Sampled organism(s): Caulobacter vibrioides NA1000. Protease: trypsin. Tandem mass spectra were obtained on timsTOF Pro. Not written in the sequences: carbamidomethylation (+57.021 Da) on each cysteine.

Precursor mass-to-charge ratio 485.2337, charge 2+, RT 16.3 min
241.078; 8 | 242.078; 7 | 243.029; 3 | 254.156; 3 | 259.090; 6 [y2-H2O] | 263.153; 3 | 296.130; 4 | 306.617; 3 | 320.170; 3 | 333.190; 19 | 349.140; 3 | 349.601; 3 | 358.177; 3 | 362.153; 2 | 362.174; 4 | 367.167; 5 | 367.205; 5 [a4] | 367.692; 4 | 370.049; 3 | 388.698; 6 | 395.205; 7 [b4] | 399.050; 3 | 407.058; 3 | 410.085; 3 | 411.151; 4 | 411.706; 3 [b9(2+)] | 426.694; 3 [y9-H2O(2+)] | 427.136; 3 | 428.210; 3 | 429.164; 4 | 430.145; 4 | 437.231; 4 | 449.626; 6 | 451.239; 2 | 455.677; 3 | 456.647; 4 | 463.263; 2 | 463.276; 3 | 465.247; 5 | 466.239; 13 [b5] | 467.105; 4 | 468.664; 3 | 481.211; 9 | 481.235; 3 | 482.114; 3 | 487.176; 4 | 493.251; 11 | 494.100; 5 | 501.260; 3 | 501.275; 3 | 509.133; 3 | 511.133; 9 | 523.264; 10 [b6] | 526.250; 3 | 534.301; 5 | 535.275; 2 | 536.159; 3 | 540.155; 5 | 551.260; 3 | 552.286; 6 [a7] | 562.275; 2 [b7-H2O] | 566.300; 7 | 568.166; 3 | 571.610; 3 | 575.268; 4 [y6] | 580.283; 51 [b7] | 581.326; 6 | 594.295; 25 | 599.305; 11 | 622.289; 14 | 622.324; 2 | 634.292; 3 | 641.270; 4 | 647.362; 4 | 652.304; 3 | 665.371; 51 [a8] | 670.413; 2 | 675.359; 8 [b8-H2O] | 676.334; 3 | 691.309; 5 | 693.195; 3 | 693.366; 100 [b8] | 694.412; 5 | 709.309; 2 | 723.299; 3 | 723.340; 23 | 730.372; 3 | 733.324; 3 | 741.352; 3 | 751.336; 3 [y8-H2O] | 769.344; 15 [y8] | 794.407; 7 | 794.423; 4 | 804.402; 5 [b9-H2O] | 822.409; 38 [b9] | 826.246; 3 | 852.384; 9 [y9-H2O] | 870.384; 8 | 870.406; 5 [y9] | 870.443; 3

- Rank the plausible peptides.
  VTGHAGGLEE
How sure: 0.99
Alternative assignments: nothing close

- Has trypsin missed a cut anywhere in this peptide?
  Zero missed sites.

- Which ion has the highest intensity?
  It is b8 at m/z 693.366: the first 8 residues (VTGHAGGL), charge 1+.